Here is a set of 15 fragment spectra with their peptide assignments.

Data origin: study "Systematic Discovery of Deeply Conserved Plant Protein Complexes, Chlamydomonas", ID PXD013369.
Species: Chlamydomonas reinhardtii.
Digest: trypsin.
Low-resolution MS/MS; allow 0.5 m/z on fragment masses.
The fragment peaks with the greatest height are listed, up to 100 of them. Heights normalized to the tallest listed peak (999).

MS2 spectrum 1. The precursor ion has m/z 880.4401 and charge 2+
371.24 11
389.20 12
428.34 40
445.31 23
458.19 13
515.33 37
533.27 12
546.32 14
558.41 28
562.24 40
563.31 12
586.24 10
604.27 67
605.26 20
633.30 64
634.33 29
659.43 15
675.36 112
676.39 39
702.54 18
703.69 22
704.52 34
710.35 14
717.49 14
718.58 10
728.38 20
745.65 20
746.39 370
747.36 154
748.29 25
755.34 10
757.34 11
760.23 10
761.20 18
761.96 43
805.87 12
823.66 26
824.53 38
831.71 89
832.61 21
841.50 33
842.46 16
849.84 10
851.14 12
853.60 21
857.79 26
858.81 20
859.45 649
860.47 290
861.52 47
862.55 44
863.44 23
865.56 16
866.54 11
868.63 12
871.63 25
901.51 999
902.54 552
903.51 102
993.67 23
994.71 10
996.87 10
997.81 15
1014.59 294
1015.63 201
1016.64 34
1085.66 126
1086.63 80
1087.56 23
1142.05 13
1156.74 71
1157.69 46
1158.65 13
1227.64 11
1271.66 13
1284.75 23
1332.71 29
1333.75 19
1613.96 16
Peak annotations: y4 at 428.34, y9 at 901.51, y10 +L at 1014.59, y11 +A at 1085.66, y12 +A at 1156.74, y14 +GA at 1284.75, b7 at 604.27, b8 +A at 675.36, b9 +A at 746.39, b10 +L at 859.45, b15 at 1332.71, b9-H2O at 728.38, b10-H2O at 841.50, parent-H2O 2+ at 871.63, b7 M+1 at 605.26, b8 M+1 at 676.39, b9 M+1 at 747.36, b10-H2O M+1 at 842.46, b10 M+1 at 860.47, y9 M+1 at 902.54, y10 M+1 at 1015.63, y11 M+1 at 1086.63, y12 M+1 at 1157.69, b15 M+1 at 1333.75
Proposed peptides: {"[Acetyl]-ASTSSGAAALPSSDSPALK": "secure"}

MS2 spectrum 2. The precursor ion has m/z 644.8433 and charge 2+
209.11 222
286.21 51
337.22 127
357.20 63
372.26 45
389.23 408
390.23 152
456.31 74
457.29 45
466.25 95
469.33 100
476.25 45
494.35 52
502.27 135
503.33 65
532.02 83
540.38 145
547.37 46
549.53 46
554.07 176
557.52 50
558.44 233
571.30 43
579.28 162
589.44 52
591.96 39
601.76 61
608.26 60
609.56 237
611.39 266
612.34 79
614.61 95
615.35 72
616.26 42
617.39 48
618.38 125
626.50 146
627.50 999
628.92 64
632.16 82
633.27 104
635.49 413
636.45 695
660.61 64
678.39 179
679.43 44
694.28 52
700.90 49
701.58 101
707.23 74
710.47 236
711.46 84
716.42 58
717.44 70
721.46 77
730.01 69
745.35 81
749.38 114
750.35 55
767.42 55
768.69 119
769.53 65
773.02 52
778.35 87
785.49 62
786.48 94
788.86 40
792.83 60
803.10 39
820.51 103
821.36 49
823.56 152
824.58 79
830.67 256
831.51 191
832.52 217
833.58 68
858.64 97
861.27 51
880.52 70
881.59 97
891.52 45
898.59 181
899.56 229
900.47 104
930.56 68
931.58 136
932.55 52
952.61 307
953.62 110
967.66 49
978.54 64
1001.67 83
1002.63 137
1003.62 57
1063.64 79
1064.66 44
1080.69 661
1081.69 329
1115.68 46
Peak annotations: y3 +FFR at 469.33, y4 +A at 540.38, y5 +A at 611.39, y6 +V at 710.47, y7 +L at 823.56, y8 +E at 952.61, y9 +Q at 1080.69, y10 2+ +H at 609.56, b2 +AH at 209.11, b3 +Q at 337.22, b4 +E at 466.25, b5 +L at 579.28, b6 +V at 678.39, b7 +A at 749.38, b8 +A at 820.51, b9 +F at 967.66, y9-NH3 at 1063.64, a7 at 721.46, parent-H2O 2+ at 635.49, y5 M+1 at 612.34, b6 M+1 at 679.43, y6 M+1 at 711.46, b7 M+1 at 750.35, b8 M+1 at 821.36, y7 M+1 at 824.58, y8 M+1 at 953.62, y9-NH3 M+1 at 1064.66, y9 M+1 at 1081.69
Proposed peptides: {"AHQELVAAFFR": "secure"}

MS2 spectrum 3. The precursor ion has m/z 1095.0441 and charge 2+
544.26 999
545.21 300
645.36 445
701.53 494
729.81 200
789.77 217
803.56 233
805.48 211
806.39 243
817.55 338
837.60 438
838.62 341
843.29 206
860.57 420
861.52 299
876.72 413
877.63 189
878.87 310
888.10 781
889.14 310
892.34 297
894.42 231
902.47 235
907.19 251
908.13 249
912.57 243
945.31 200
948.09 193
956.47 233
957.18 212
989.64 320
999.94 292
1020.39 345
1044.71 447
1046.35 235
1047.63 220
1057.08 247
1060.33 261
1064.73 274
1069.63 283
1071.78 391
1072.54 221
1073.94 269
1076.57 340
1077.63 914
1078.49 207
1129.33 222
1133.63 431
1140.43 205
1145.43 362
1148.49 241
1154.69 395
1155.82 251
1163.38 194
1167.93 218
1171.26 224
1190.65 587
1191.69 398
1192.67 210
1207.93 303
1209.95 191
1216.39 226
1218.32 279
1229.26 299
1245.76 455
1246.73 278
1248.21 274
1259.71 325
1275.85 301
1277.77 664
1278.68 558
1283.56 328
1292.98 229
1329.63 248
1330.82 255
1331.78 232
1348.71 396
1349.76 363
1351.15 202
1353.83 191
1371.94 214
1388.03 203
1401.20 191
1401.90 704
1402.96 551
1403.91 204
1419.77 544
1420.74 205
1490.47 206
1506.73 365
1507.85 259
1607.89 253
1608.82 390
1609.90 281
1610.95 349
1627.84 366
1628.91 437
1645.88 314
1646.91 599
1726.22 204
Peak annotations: y6 at 544.26, y7 +T at 645.36, y9 +GT at 803.56, y10 +G at 860.57, y11 +E at 989.64, y12 +S at 1076.57, y13 +G at 1133.63, y14 +G at 1190.65, y15 +S at 1277.77, y16 +A at 1348.71, y17 +A at 1419.77, y18 +S at 1506.73, y19 +T at 1607.89, b11 at 912.57, b16 at 1329.63, b20 at 1645.88, y6 M+1 at 545.21, y10 M+1 at 861.52, y14 M+1 at 1191.69, y15 M+1 at 1278.68, y16 M+1 at 1349.76, y17 M+1 at 1420.74, y18 M+1 at 1507.85
Proposed peptides: {"GVAALGLTSAASGGSEGGTTPGGGTR": "secure"}

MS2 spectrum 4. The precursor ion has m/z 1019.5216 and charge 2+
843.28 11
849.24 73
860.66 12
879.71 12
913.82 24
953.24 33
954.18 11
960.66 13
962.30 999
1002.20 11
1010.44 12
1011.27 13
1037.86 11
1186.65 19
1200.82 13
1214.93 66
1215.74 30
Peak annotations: y16 2+ at 849.24, y17 2+ +E at 913.82, y18 2+ +P at 962.30, y18-H2O 2+ at 953.24
Proposed peptides: {"DPEGLALRPELGAAC[Carbamidomethyl]ELAR": "probable"}

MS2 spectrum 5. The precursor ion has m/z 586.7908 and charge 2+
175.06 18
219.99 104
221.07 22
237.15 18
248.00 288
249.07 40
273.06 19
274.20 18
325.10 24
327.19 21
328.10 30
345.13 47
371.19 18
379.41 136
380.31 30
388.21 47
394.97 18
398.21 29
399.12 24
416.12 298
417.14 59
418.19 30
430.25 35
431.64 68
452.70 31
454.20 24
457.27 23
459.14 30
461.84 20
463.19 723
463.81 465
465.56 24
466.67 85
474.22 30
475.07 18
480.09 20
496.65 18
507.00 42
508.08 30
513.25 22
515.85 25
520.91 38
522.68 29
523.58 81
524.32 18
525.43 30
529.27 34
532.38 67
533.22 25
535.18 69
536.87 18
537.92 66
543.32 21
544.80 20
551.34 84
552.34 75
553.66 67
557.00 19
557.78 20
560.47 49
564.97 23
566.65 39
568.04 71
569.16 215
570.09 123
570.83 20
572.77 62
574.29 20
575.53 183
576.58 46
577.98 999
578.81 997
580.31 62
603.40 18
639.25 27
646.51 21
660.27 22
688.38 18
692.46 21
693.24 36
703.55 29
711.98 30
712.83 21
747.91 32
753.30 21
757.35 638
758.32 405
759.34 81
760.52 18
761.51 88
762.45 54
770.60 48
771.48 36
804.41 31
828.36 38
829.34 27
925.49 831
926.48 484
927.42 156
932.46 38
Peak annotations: y1 +R at 175.06, y4 +TVV at 474.22, y6 +GE at 660.27, y7 +P at 757.35, y7 2+ at 379.41, y8 +A at 828.36, y9 +P at 925.49, y9 2+ at 463.19, b2 +C[Carbamidomethyl]S at 248.00, b3 +P at 345.13, b4 +A at 416.12, b5 +P at 513.25, y4-NH3 at 457.27, a2 at 219.99, parent-H2O 2+ at 577.98, b4 M+1 at 417.14, y7 M+1 at 758.32, y9 M+1 at 926.48
Proposed peptides: {"C[Carbamidomethyl]SPAPGETVVR": "secure"}

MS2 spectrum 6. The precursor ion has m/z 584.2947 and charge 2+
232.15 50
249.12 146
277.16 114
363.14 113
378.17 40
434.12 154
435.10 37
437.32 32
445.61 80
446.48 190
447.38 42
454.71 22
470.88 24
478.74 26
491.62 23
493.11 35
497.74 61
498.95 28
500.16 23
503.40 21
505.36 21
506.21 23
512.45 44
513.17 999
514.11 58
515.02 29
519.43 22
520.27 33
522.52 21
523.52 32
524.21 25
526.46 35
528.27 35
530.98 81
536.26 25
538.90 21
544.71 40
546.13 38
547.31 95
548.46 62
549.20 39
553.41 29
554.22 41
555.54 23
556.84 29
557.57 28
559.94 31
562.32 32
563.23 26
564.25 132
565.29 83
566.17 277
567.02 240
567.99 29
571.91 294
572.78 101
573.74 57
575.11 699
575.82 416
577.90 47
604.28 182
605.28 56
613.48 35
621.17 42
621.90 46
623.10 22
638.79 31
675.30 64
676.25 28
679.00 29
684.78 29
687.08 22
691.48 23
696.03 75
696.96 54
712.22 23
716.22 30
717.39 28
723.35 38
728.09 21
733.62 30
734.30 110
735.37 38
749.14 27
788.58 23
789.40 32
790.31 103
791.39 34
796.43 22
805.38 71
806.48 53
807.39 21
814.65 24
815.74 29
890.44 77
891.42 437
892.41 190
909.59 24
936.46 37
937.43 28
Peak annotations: y2 +GR at 232.15, y3 +M at 363.14, y4 +A at 434.12, y5 +L at 547.31, y6 +G at 604.28, y7 +A at 675.30, y8 +D at 790.31, y9 +T at 891.42, y9 2+ at 446.48, b2 +YL at 277.16, b3 +T at 378.17, b4 +D at 493.11, b5 +A at 564.25, b6 +G at 621.17, b7 +L at 734.30, b8 +A at 805.38, b9 +M at 936.46, a2 at 249.12, parent-H2O 2+ at 575.11, y4 M+1 at 435.10, y6 M+1 at 605.28, y7 M+1 at 676.25, b7 M+1 at 735.37, y8 M+1 at 791.39, y9 M+1 at 892.41, b9 M+1 at 937.43
Proposed peptides: {"YLTDAGLAMGR": "secure"}

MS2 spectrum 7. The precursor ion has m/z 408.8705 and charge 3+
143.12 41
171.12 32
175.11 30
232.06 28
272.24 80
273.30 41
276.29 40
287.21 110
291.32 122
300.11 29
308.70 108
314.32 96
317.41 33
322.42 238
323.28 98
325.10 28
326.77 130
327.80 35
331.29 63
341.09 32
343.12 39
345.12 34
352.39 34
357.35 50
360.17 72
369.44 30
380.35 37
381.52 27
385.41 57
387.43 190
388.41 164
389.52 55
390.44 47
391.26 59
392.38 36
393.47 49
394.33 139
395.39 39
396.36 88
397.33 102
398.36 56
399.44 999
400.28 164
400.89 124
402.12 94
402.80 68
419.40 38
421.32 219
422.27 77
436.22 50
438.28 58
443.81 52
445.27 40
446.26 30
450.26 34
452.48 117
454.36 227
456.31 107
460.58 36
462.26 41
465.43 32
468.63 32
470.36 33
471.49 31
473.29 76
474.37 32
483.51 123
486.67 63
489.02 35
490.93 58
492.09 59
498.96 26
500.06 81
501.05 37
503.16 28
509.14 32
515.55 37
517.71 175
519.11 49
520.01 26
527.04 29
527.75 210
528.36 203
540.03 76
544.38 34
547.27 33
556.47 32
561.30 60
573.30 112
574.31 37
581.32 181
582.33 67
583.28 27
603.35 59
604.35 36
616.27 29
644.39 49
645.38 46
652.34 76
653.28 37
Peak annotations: y3 +VFR at 421.32, y4 +C[Carbamidomethyl] at 581.32, y4 2+ at 291.32, y5 +A at 652.34, y5 2+ at 326.77, b4 at 445.27, b5 +Q at 573.30, b5 2+ at 287.21, b6 +A at 644.39, b8 2+ +C[Carbamidomethyl]V at 452.48, y3 M+1 at 422.27, b5 M+1 at 574.31, y4 M+1 at 582.33, y5 M+1 at 653.28
Proposed peptides: {"KC[Carbamidomethyl]VGQAC[Carbamidomethyl]VFR": "secure"}

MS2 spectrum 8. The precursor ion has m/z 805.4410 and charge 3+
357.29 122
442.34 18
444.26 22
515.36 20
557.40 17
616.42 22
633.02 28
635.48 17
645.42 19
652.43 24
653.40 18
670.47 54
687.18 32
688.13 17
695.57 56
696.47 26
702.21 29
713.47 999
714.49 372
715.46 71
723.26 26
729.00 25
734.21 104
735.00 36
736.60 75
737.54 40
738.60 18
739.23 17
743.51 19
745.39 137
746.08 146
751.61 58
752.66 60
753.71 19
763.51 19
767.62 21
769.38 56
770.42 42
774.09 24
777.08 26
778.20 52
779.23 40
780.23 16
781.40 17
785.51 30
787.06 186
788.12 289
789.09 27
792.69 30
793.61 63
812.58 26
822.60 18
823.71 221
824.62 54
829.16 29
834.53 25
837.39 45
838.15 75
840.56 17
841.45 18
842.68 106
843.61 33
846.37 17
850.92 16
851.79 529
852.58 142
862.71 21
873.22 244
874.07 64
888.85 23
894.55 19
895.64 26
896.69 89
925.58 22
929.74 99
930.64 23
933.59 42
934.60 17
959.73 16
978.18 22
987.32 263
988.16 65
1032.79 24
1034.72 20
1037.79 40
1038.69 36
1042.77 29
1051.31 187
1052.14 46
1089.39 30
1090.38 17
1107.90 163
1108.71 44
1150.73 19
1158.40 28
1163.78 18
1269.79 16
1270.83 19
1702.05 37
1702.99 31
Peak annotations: y4 at 444.26, y5 +A at 515.36, y6 +T at 616.42, y7 +P at 713.47, y7 2+ at 357.29, y9 +LV at 925.58, y12 2+ +TTH at 633.02, y14 2+ +FY at 788.12, y15 2+ +A at 823.71, y16 2+ +V at 873.22, y17 2+ +L at 929.74, y18 2+ +D at 987.32, y19 2+ +Q at 1051.31, y20 2+ +L at 1107.90, y21 2+ +T at 1158.40, b6 at 670.47, b7 +V at 769.38, b13 2+ at 745.39, b15 +LV at 1702.05, b15 2+ at 851.79, b15-H2O 2+ at 842.68, b15 M+1 at 1702.99
Proposed peptides: {"VTLQDLVAFYTTHLVPTAPTAR": "secure"}

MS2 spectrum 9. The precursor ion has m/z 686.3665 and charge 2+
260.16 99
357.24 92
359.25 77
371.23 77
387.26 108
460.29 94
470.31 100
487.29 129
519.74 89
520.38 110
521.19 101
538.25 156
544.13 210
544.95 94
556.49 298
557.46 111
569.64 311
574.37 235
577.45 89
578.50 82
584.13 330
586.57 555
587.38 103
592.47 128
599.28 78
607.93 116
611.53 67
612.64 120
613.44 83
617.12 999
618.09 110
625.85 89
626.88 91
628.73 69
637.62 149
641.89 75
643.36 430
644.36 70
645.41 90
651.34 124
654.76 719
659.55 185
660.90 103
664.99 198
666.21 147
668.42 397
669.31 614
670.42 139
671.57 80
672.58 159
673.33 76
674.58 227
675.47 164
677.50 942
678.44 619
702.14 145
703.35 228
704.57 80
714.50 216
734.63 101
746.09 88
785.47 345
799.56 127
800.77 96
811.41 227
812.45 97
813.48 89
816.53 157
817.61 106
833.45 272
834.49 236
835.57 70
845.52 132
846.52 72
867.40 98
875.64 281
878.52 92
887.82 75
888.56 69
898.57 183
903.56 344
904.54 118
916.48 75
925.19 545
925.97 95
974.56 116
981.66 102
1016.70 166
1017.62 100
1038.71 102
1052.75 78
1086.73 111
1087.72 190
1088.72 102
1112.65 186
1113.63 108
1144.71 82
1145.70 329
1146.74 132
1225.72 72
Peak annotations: y2 +IK at 260.16, y4 +AE at 460.29, y7 +HDV at 811.41, y9 +GL at 981.66, y10 +G at 1038.71, y11 2+ +V at 569.64, b11 at 1112.65, b12 +I at 1225.72, y3-H2O at 371.23, parent-H2O 2+ at 677.50, y7 M+1 at 812.45, b11 M+1 at 1113.63
Proposed peptides: {"FSVGGLHDVAEIK": "probable"}

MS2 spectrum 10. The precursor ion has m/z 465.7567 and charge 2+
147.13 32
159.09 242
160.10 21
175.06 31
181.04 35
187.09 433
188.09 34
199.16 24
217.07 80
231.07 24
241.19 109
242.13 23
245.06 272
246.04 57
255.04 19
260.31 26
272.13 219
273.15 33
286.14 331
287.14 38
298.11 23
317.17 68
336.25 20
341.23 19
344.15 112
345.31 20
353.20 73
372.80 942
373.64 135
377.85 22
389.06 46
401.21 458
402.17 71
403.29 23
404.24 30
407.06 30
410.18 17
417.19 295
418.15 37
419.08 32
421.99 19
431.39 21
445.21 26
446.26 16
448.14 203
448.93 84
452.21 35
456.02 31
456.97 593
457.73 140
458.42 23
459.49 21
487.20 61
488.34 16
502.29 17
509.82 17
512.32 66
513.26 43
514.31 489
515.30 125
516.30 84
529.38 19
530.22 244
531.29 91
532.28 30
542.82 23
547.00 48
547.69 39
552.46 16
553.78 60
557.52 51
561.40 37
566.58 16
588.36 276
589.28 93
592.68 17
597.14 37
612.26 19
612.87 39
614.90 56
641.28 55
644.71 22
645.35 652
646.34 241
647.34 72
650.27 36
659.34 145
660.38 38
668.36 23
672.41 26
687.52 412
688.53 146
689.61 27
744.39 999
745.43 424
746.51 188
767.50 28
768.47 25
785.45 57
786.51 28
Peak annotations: y1 +R at 175.06, y2 +P at 272.13, y3 +E at 401.21, y4 +L at 514.31, y5 +M at 645.35, y6 +V at 744.39, y6 2+ at 372.80, b2 +SV at 187.09, b3 +V at 286.14, b4 +M at 417.19, b5 +L at 530.22, b6 +E at 659.34, b5-H2O at 512.32, b6-H2O at 641.28, a2 at 159.09, parent-H2O 2+ at 456.97, y3 M+1 at 402.17, b4 M+1 at 418.15, y4 M+1 at 515.30, b5 M+1 at 531.29, y5 M+1 at 646.34, b6 M+1 at 660.38, y6 M+1 at 745.43
Proposed peptides: {"SVVMLEPR": "secure"}

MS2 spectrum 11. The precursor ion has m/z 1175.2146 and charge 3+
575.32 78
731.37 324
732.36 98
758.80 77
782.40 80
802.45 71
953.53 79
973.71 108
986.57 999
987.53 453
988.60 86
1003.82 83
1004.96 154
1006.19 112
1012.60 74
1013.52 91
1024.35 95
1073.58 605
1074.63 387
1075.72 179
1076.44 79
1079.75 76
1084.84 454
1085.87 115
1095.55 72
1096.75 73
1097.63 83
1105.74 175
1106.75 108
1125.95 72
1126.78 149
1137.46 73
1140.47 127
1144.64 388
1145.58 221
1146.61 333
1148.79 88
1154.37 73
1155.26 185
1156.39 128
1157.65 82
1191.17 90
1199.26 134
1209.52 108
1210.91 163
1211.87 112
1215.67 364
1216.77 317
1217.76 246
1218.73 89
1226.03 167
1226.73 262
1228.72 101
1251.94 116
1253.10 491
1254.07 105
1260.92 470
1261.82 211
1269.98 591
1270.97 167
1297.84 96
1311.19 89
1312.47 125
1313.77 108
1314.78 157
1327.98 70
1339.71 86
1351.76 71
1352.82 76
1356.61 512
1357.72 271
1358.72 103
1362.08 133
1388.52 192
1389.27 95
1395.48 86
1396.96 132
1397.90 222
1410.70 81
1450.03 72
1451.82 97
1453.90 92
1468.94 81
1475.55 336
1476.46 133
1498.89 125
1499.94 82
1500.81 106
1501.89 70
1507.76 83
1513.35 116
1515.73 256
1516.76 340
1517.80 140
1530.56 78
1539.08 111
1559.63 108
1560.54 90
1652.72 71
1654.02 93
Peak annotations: y7 at 731.37, y8 +A at 802.45, y10 +PS at 986.57, y11 +S at 1073.58, y12 +A at 1144.64, y13 +A at 1215.67, y14 +V at 1314.78, y16 +GE at 1500.81, y22 2+ at 1084.84, y23 2+ +Q at 1148.79, y30 2+ at 1475.55, b5 at 575.32, b11 at 1157.65, b12 +A at 1228.72, b13 +Q at 1356.61, b16 +PAQ at 1652.72, b19 2+ +LEE at 1012.60, b21 2+ +GE at 1105.74, b22 2+ +V at 1155.26, b24 2+ +AA at 1226.03, b25 2+ +S at 1269.98, b31 2+ at 1539.08, b33 2+ +DD at 1654.02, b15-NH3 at 1507.76, b21-H2O 2+ at 1096.75, b27-H2O 2+ at 1352.82, y7 M+1 at 732.36, y10 M+1 at 987.53, y11 M+1 at 1074.63, y12 M+1 at 1145.58, y13 M+1 at 1216.77, b13 M+1 at 1357.72, y16 M+1 at 1501.89
Proposed peptides: {"KDETTPAQGDNAQPAQLEEGEVAASPSAPSVDDAK": "probable"}

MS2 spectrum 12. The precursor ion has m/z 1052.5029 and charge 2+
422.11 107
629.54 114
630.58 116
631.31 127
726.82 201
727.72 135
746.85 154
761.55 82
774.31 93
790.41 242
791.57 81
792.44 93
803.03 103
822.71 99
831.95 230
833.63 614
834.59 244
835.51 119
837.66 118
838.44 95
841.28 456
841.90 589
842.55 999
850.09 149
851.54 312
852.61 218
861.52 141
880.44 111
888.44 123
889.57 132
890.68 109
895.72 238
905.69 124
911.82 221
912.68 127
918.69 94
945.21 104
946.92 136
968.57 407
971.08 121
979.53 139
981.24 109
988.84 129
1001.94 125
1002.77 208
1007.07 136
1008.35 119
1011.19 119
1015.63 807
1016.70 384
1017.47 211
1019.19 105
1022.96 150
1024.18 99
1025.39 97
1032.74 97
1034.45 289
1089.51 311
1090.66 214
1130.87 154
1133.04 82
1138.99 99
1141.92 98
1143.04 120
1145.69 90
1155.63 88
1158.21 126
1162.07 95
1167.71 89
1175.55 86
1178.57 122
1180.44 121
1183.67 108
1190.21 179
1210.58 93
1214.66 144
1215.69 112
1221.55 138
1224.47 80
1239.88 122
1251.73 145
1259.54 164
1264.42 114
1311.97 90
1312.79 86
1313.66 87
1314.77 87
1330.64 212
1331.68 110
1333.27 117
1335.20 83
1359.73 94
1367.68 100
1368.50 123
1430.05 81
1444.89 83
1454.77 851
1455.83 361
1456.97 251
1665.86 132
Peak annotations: y7 at 918.69, y8 +P at 1015.63, y10 +ED at 1259.54, y10 2+ at 630.58, y11 +A at 1330.64, b7 at 774.31, b10 +AED at 1089.51, b15 2+ at 851.54, y11-NH3 at 1313.66, y8 M+1 at 1016.70, b10 M+1 at 1090.66, y11-NH3 M+1 at 1314.77, y11 M+1 at 1331.68
Proposed peptides: {"WQAGMSIAEDPEEEKKQK": "secure"}

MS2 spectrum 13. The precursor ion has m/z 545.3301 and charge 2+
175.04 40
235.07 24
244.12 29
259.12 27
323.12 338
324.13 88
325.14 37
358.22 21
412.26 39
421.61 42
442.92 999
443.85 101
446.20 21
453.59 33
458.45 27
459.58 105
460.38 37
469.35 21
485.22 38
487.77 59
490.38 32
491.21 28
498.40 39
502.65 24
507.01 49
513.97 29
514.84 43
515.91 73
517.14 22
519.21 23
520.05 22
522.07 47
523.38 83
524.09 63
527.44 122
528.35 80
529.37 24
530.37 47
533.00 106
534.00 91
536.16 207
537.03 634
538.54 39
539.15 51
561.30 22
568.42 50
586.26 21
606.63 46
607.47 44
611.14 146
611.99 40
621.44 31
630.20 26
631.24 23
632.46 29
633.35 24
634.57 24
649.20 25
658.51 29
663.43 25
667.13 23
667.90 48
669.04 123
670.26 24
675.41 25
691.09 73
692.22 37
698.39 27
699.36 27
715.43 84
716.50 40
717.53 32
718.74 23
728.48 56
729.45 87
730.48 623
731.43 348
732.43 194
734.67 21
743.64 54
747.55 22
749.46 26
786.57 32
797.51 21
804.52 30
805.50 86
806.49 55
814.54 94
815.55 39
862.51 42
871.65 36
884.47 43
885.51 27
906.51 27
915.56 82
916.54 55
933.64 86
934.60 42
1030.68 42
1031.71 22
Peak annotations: y1 +R at 175.04, y5 at 621.44, y6 +Q at 749.46, y7 +L at 862.51, y8 +A at 933.64, b4 at 469.35, b5 +V at 568.42, b6 +F at 715.43, b7 +V at 814.54, b8 +T at 915.56, b3-H2O at 323.12, b6-NH3 at 698.39, b7-NH3 at 797.51, parent-H2O 2+ at 536.16, b6 M+1 at 716.50, b7 M+1 at 815.55, y8 M+1 at 934.60
Proposed peptides: {"RALQVFVTR": "secure"}

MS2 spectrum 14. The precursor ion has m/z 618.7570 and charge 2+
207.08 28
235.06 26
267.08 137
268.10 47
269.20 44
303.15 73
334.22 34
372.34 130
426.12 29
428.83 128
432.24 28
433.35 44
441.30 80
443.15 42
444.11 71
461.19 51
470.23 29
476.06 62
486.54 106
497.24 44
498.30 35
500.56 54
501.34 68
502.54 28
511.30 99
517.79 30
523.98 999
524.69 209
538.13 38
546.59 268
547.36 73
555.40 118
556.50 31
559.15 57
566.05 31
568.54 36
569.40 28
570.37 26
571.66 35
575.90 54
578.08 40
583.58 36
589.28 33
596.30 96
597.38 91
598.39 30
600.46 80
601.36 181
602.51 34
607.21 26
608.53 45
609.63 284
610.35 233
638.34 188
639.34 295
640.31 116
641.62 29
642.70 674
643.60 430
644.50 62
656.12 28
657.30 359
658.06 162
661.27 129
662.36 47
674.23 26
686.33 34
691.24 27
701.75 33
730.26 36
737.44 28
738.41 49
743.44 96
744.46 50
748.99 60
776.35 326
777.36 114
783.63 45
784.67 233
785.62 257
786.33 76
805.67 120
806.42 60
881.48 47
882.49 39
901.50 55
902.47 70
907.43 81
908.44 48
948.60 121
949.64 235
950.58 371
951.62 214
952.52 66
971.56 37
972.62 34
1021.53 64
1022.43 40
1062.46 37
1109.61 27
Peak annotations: y2 +QR at 303.15, y5 +DGW at 661.27, y6 +D at 776.35, y7 +M at 907.43, y8 +N at 1021.53, y8 2+ at 511.30, b5 at 461.19, b7 +DD at 691.24, b10 +GWQ at 1062.46, b5-H2O at 443.15, b5-NH3 at 444.11, b6-NH3 at 559.15, b7-NH3 at 674.23, b8-H2O at 730.26, parent-H2O 2+ at 609.63, y5 M+1 at 662.36, y6 M+1 at 777.36, y7 M+1 at 908.44, y8 M+1 at 1022.43
Proposed peptides: {"GSANMDDGWQR": "secure"}

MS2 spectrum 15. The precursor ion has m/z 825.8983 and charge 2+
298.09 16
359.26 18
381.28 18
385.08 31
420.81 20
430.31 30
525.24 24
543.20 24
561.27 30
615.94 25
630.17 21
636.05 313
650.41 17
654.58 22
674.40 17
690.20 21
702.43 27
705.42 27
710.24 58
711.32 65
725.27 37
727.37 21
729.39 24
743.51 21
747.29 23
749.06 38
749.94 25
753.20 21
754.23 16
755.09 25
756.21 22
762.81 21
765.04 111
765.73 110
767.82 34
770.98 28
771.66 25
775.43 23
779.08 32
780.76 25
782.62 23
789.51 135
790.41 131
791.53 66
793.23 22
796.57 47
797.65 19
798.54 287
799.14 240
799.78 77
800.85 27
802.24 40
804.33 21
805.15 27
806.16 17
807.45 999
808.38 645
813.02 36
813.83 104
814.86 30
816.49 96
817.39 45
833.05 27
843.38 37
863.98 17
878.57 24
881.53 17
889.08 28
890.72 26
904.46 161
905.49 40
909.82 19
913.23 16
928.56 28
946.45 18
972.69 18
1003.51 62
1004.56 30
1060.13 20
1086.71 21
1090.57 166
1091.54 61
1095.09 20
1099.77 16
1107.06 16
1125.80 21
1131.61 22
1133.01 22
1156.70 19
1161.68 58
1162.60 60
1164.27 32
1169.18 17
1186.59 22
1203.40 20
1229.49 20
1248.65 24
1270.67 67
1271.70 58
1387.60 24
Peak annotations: y3 +LVK at 359.26, y4 +A at 430.31, y6 +LM at 674.40, y7 +D at 789.51, y8 +D at 904.46, y9 +V at 1003.51, y10 +S at 1090.57, y11 +A at 1161.68, y12 +S at 1248.65, b8 at 747.29, b3-H2O at 298.09, b4-H2O at 385.08, b6-H2O at 543.20, b7-H2O at 630.17, b8-H2O at 729.39, b14-H2O at 1387.60, y8 M+1 at 905.49, y9 M+1 at 1004.56, y10 M+1 at 1091.54
Proposed peptides: {"EADSSASVDDLMALVK": "probable"}